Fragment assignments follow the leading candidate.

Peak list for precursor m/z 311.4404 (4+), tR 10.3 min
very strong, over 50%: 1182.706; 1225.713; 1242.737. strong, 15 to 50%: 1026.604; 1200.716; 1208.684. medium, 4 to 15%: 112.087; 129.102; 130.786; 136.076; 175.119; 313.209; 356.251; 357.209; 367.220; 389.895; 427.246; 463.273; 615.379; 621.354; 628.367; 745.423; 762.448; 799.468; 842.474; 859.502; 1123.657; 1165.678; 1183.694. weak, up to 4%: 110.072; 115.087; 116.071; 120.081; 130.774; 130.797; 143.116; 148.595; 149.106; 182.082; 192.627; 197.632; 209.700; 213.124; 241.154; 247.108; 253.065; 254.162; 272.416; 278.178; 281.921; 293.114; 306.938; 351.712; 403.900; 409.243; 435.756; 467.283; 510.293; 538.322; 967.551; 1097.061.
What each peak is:
ion	m/z
y1	175.119
y5	615.379
y6	762.448
y7	859.502
y9 4+	272.416
b2	313.209
b3 2+	192.627
b4 2+	241.154
b5	628.367
y6-NH3	745.423
y7-NH3	842.474
b2-NH3 2+	148.595
b3-NH3	367.220
a3	356.251
p-H2O 4+	306.938
p	1242.737
imm(R-NH3)	112.087
imm(F)	120.081
Top hit: RRAPFAGRRR
Posterior probability: 0.99
Molecular formula: C52H91N25O11
Precursor error: -0.4 ppm
Share of listed intensity explained: 31%
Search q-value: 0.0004
Protein: Exosome complex component MTR3 (EXOSC6, Q5RKV6)
Location: 101-110
Organism: Homo sapiens
Stretches of unproven order: A6-R9

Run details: In terms of species, the sample is from Homo sapiens. The sample: material: ovarian tumor tissue; clinical group: high-grade serous ovarian carcinoma; extract: MHC class I immunoprecipitated peptides (W6/32). The peptides under study were measured in the absence of a protease digestion step. Acquisition was done on Q Exactive HF.